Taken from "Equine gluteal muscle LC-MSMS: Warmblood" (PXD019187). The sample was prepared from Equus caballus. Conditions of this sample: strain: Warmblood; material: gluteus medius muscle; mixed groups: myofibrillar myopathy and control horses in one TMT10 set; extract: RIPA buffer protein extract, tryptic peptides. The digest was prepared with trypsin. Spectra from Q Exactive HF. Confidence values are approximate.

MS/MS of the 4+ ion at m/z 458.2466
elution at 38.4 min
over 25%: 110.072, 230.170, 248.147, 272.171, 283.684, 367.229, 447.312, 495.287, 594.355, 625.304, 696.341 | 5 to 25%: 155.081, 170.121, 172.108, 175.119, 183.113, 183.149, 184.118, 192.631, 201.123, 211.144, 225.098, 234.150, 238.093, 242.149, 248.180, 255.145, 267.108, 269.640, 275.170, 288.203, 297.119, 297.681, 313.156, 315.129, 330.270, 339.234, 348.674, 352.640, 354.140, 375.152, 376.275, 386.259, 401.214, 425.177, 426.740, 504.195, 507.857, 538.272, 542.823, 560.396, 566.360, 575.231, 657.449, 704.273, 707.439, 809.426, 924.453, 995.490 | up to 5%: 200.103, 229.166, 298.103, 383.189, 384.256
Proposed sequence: (+229.16)-HQVIQADIASHEPR
Est. probability: 99%
Precursor mass error: -9.5 ppm
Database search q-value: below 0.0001
Neutral mass: 1828.957 Da
Order not shown by the fragments: none
Annotation: 230.17 intact tag; 272.17 y2; 367.23 b1; 495.29 b2; 248.15 b2²⁺; 110.07 imm. H; 696.34 y6; 625.30 y5; 594.36 b3; 175.12 y1; 297.68 b3²⁺; 538.27 y4; 924.45 y8; 995.49 y9; 809.43 y7; 269.64 y4²⁺; 339.23 a1; 401.21 y3; 707.44 b4; 354.14 SHE internal; 267.11 HE internal; 313.16 y5²⁺; 242.15 IQ internal; 315.13 QAD internal; 348.67 y6²⁺; 225.10 SH internal; 172.11 QA-CO internal; 255.15 y2-NH3; 184.12 b1²⁺; 566.36 a3; 425.18 ASHE internal; 200.10 QA internal